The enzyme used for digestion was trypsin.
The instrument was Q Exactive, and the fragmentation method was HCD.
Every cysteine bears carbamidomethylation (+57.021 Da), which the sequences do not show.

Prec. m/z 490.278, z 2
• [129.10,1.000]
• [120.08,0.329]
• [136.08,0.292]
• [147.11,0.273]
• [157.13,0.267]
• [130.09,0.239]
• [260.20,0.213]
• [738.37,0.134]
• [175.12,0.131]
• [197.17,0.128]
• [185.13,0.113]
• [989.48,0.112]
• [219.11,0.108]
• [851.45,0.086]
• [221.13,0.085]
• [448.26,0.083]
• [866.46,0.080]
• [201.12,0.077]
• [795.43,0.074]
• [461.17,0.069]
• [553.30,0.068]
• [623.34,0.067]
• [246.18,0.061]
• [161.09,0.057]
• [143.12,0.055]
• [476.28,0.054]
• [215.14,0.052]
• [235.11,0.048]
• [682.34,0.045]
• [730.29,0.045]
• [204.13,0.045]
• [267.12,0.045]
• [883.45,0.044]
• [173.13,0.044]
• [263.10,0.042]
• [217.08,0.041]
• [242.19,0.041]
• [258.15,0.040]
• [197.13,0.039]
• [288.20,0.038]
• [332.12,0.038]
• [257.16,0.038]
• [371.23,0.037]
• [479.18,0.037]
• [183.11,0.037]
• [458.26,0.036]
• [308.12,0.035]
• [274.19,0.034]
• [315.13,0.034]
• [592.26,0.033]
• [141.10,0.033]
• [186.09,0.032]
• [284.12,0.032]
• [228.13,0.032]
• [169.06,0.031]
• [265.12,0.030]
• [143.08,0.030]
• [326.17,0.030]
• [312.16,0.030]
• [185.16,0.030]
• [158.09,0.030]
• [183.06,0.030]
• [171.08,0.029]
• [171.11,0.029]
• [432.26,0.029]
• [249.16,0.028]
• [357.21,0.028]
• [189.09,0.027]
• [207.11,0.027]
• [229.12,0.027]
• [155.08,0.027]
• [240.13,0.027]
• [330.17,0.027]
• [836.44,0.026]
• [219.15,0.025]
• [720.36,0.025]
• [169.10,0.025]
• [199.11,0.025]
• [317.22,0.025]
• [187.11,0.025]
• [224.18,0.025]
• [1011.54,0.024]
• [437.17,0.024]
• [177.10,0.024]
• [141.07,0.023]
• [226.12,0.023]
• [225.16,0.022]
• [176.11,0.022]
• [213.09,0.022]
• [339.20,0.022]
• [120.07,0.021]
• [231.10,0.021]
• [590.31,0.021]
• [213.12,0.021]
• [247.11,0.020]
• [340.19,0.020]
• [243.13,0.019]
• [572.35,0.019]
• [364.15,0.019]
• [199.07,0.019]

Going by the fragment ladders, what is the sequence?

At charge 2+, a precursor m/z of 490.278 gives a neutral mass of 978.541 Da.

Series: y; read from: C-terminus; start: water plus a proton (19.018):
y1 147.11: +128.09 = K
y2 260.20: +113.09 = L/I
y4 476.28: +216.08 = a gap consistent with D + T, or E + S
y5 623.34: +147.06 = F
y6 738.37: +115.03 = D
y7 851.45: +113.08 = L/I
Beyond the last y ion, up to the whole peptide (MH+): 128.10 = K

b-ion series, N-terminus onward, starting at 1.007 (a proton):
b2 242.19: +241.18 = a gap consistent with K + L/I
b3 357.21: +115.02 = D
b(n) 720.36: +363.15 = residues left unassigned
Interval from the last b ion to the full peptide (MH+ less H2O): 241.18 = a gap consistent with K + L/I

Together the steps give KLDF(216.08 Da)LK, with each open stretch written as its mass. Any L could be I.

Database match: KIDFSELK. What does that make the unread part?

SE accounts for the 216.08 gap (calc. 216.075).
Peptide mass: 978.539 Da (calculated).

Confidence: confident
Peak assignments: imm(F) 120.08; y1-H2O 129.10; y1-NH3 130.09; y1 147.11; b2-H2O 224.18; b2-NH3 225.16; b2 242.19; y2 260.20; int SEL-H2O 312.16; int SEL 330.17; b3-H2O 339.20; b3-NH3 340.19; b3 357.21; int FSE 364.15; y3-H2O 371.23; y4-H2O 458.26; y4 476.28; int DFSE 479.18; y5 623.34; b6 720.36; y6 738.37; y7 851.45